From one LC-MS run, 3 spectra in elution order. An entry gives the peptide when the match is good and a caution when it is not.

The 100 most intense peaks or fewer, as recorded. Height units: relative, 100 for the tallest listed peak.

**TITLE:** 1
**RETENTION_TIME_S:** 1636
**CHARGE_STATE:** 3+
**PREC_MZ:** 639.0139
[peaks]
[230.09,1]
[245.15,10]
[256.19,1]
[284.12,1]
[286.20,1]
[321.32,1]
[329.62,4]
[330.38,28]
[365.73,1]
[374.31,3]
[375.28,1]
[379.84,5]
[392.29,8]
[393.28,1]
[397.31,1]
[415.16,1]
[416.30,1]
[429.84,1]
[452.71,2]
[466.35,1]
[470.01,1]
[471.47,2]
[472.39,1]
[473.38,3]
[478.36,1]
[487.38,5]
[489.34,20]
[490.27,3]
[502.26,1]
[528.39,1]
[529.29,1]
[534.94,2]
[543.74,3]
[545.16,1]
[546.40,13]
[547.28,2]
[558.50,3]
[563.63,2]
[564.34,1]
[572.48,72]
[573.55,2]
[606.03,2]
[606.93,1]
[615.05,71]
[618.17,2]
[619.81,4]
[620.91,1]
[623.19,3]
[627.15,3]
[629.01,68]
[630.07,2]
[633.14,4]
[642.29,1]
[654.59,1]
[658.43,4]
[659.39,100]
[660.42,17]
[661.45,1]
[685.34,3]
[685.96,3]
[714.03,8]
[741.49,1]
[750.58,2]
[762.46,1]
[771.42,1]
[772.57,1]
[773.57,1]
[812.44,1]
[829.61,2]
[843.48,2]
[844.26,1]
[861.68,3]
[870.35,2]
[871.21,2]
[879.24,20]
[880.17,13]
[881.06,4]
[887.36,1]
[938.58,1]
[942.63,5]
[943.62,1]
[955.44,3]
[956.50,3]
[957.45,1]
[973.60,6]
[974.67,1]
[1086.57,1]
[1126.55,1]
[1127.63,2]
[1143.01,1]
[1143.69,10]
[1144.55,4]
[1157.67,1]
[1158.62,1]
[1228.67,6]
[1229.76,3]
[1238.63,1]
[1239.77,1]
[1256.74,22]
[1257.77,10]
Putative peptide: [TMT6plex]-GERGEAGSP[Oxidation]GIP[Oxidation]GP[Oxidation]K[TMT6plex]
Match confidence: 0.70
Could also be: something unlisted - 0.30
Observed mass: 1914.020 Da
Peak labels: 489.34 [y2], 245.15 [y2²⁺], 546.40 [y3], 659.39 [y4], 330.38 [y4²⁺], 942.63 [y7], 750.58 [y13²⁺], 379.84 [b5²⁺], 973.60 [b8], 487.38 [b8²⁺], 1143.69 [b10], 1256.74 [b11], 629.01 [b11²⁺], 685.34 [b12²⁺], 714.03 [b13²⁺], 471.47 [y2-H2O], 956.50 [b8-NH3], 572.48 [b3 or b10²⁺], 490.27 [y2 iso1], 547.28 [y3 iso1], 660.42 [y4 iso1], 943.62 [y7 iso1], 957.45 [b8-NH3 iso1], 974.67 [b8 iso1], 1144.55 [b10 iso1], 1257.77 [b11 iso1]

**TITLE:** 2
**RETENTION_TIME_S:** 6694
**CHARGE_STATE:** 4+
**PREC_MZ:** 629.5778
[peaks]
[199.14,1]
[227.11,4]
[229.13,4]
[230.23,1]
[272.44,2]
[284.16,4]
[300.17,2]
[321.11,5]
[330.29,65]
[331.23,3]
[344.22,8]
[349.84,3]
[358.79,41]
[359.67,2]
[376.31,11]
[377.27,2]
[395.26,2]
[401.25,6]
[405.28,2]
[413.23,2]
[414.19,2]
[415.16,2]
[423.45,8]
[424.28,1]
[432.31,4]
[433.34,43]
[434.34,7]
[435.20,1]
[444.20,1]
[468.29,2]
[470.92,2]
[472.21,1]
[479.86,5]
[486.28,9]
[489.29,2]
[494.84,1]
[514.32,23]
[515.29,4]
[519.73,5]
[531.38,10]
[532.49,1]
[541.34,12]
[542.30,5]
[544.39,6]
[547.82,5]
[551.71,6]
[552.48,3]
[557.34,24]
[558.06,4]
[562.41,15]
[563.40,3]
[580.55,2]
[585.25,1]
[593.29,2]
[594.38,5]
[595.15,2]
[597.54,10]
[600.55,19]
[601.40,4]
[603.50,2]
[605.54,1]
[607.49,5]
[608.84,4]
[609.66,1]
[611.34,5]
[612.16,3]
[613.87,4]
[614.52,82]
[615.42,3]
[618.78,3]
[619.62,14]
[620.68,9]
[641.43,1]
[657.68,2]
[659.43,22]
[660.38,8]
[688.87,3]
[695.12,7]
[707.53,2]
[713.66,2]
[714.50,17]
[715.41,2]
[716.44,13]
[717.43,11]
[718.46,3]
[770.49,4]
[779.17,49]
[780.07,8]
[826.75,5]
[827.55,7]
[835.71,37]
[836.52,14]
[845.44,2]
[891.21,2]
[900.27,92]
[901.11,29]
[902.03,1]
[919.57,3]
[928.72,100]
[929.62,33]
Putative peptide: [TMT6plex]-GPNVDM[Oxidation]SRPDIEIEGPEGK[TMT6plex] picked at isotope +1
Match confidence: 0.80
Could also be: [TMT6plex]-GP[Oxidation]NVDMSRPDIEIEGPEGK[TMT6plex] picked at isotope +1 - 0.15
Same sequence; the site is what is uncertain.
Source protein: AHNAK nucleoprotein (Ahnak, E9Q616)
Observed mass: 2514.282 Da (M+1 peak)
Peak labels, assuming the first: 376.31 [y1], 433.34 [y2], 562.41 [y3], 659.43 [y4], 330.29 [y4²⁺], 716.44 [y5], 358.79 [y5²⁺], 597.54 [b4], 600.55 [b9²⁺], 714.50 [b11²⁺], 779.17 [b12²⁺], 835.71 [b13²⁺], 900.27 [b14²⁺], 928.72 [b15²⁺], 377.27 [y1 iso1], 434.34 [y2 iso1], 563.40 [y3 iso1], 660.38 [y4 iso1]

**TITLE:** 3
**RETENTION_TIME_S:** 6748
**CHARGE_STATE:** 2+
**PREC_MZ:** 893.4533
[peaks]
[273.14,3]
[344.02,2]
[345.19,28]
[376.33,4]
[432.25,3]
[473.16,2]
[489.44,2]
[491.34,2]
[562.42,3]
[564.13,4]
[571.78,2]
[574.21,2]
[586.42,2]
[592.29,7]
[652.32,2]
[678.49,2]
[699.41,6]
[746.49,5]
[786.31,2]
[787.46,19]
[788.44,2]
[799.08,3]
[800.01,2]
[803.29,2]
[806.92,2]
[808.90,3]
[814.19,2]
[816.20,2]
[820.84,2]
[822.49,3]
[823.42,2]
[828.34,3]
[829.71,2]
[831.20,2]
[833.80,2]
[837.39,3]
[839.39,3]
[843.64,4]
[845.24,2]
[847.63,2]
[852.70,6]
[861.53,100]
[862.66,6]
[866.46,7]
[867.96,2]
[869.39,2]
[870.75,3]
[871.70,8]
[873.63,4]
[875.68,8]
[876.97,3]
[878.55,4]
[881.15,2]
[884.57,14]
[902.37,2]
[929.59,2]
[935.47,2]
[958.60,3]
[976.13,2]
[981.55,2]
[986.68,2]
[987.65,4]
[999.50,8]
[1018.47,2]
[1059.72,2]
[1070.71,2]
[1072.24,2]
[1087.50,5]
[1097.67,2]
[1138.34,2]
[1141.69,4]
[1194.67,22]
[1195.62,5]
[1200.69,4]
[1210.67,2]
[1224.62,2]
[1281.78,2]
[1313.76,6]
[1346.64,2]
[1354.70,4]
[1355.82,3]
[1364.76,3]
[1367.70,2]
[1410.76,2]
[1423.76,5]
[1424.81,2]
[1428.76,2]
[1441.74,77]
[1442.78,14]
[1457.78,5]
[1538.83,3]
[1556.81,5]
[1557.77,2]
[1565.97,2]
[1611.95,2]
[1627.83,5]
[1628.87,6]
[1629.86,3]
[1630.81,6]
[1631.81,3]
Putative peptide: [TMT6plex]-N[Deamidated]SC[Carbamidomethyl]PPTAELLGSPGR
Match confidence: 0.99
Bond coverage: 9 of 14
Source protein: Glutathione peroxidase 3 (Gpx3, P46412)
Observed mass: 1784.892 Da
Order taken from the database: P5-A7, G11-S12, P13-R15
Peak labels: 586.42 [y6], 699.41 [y7], 1097.67 [y11], 1194.67 [y12], 1354.70 [y13], 1441.74 [y14], 345.19 [b1], 432.25 [b2], 592.29 [b3], 958.60 [b7], 1087.50 [b8], 1200.69 [b9], 1313.76 [b10], 1457.78 [b12], 1423.76 [y14-H2O], 574.21 [b3-H2O], 884.57 [p-H2O²⁺], 1195.62 [y12 iso1], 1355.82 [y13 iso1], 1424.81 [y14-H2O iso1], 1442.78 [y14 iso1]

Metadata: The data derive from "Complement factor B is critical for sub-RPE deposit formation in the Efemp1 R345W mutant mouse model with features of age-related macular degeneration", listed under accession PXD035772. Biological source: Mus musculus. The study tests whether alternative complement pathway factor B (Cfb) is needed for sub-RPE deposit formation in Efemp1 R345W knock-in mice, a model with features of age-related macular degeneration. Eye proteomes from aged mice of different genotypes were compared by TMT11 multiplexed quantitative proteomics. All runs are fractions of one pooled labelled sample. The protease used was trypsin. Acquisition details: instrument Orbitrap Fusion Lumos, fragmentation CID. Fragment m/z values are accurate only to about 0.5.